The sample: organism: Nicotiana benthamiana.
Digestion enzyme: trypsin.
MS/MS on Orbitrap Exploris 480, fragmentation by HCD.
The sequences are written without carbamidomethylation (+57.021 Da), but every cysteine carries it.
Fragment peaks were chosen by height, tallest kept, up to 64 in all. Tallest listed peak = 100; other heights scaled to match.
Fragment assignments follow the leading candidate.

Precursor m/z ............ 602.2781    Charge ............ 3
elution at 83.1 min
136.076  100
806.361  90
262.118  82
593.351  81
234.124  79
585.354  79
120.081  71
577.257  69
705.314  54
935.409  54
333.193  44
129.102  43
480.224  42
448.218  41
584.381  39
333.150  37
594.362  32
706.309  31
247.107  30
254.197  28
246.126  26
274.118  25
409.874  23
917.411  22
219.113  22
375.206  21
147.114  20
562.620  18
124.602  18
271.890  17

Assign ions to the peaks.
333.193,y3
448.218,y4
577.257,y5
705.314,y6
806.361,y7
935.409,y8
262.118,b2
333.150,b3
480.224,b4
917.411,y8-18
234.124,a2
219.113,FA internal
120.081,imm. F
136.076,imm. Y

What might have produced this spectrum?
{"NFAFVQYETQEDASR": 0.99}

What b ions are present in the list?
b2, b3 and b4.

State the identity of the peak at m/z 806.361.
The signal at m/z 806.361 is annotated y7: the last 7 residues (TQEDASR), charge 1+.

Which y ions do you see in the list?
y3, y4, y5, y6, y7 and y8.

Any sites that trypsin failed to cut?
No, none.